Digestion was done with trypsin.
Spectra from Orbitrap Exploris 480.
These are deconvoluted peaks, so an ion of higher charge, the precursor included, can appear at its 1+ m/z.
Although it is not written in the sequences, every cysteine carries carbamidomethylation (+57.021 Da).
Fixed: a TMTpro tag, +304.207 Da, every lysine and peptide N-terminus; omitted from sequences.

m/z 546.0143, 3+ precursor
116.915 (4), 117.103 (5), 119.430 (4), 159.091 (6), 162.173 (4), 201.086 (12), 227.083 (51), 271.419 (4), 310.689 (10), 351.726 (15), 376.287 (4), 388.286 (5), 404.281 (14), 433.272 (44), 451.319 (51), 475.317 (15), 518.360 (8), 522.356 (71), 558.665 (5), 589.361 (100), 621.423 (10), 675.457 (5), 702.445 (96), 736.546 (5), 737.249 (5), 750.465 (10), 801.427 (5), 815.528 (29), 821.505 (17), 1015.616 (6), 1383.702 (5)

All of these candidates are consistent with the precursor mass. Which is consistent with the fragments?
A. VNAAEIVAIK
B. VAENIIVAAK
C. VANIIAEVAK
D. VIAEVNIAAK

C fits best. The b and y ion matches total 3 for A, 4 for B, 11 for C and 3 for D.

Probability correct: 0.99
Assignments:
m/z 201.09: int AE
m/z 376.29: a1
m/z 404.28: b1
m/z 451.32: y1
m/z 475.32: b2
m/z 522.36: y2
m/z 589.36: b3
m/z 621.42: y3
m/z 702.45: b4
m/z 750.47: y4
m/z 815.53: b5
m/z 821.51: y5
m/z 1015.62: b7